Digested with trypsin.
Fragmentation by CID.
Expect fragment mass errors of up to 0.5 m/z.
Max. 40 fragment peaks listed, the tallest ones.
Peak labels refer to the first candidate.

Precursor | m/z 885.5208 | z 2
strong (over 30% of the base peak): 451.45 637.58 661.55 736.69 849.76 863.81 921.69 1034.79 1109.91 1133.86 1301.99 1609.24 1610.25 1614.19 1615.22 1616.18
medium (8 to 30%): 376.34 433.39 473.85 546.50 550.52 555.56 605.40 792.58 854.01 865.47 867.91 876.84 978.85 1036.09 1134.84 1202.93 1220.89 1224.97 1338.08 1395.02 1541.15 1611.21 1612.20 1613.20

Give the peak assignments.
b1 (433.39) | y1 (451.45) | b2 (546.50) | y2 (550.52) | y7++ (555.56) | y3 (637.58) | b3 (661.55) | y4 (736.69) | b4 (792.58) | y5 (849.76) | p-H2O++ (876.84) | b5 (921.69) | y6 (978.85) | b6 (1034.79) | y7 (1109.91) | b7 (1133.86) | b7 M+1 (1134.84) | b8-H2O (1202.93) | b8 (1220.89) | y8 (1224.97) | b9-H2O (1301.99) | y9 (1338.08)

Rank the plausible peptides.
(+304.21)-QLDMELVSVK(+304.21)
Match probability: 99%
Could also be: -